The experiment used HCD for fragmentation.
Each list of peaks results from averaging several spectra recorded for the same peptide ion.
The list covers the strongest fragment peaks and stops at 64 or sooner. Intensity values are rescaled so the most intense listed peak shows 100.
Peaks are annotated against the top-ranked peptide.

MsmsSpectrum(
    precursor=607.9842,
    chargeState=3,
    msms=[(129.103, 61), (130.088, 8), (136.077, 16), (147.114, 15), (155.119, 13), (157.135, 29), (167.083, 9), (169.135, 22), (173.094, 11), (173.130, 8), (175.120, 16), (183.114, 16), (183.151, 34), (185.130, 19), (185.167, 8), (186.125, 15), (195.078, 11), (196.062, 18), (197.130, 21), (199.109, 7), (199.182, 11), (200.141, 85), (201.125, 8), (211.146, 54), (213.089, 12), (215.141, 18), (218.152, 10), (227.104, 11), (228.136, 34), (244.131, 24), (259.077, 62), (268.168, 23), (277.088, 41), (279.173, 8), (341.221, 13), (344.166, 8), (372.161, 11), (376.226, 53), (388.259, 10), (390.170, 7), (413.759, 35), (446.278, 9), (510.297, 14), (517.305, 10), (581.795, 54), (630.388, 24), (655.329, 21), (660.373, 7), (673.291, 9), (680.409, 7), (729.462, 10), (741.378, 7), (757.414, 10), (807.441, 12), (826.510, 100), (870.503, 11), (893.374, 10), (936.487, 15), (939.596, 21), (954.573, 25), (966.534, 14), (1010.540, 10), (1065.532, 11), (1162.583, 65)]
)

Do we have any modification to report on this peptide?
No, nothing to report.

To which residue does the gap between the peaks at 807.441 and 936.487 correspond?
A difference of 129.046 is observed; it matches glutamate (E), residue mass 129.043.

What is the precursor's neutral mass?
(m/z − 1.00728) × 3 = 1820.931 Da.

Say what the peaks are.
147.114,y1 +K
807.441,y6
936.487,y7 +E
1065.532,y8 +E
581.795,y9++ +P
655.329,y10++ +F
741.378,y12++ +TA
228.136,b2 +NL
341.221,b3 +I
660.373,b6 +TAF
1162.583,b10
129.103,y1-H2O
130.088,y1-NH3
200.141,a2

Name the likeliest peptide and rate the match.
NLITAFPEEFEEVRK
Confidence: 99%